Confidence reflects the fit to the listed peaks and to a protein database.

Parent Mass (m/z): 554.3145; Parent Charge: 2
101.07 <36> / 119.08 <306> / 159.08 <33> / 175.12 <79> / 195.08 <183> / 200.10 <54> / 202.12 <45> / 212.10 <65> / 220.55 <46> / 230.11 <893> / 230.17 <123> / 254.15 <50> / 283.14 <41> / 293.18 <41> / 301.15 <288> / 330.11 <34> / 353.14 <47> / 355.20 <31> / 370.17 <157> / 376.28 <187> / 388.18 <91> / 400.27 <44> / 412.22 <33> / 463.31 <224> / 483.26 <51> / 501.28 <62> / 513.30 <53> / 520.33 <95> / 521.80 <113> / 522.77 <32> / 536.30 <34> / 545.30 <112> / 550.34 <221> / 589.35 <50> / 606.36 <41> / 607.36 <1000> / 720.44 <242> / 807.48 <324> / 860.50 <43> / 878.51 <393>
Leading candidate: TQASLGSSK[TMT6plex]
Estimated probability: 0.99
Error: +0.9 ppm
Intensity explained: 76%
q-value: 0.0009
Observed mass: 1106.614 Da
Order not shown by the fragments: T1-Q2
Fragment annotation: 101.07 imm(Q); 159.08 int AS; 200.10 int QA; 202.12 a(2); 212.10 b(2)-H2O; 230.11 b(2); 230.17 intact tag; 283.14 b(3)-H2O; 301.15 b(3); 370.17 b(4)-H2O; 376.28 y(1); 388.18 b(4); 463.31 y(2); 483.26 b(5)-H2O; 550.34 y(3); 589.35 y(4)-H2O; 607.36 y(4); 720.44 y(5); 807.48 y(6); 860.50 y(7)-H2O; 878.51 y(7)

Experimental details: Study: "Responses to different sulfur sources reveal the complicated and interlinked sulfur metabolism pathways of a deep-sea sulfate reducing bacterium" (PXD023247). Sample species: Oceanidesulfovibrio marinus. Sample conditions: run type: fraction series; strain: CS1; material: cells. Proteins were digested with trypsin. Instrument = Q Exactive Plus; fragmentation = HCD.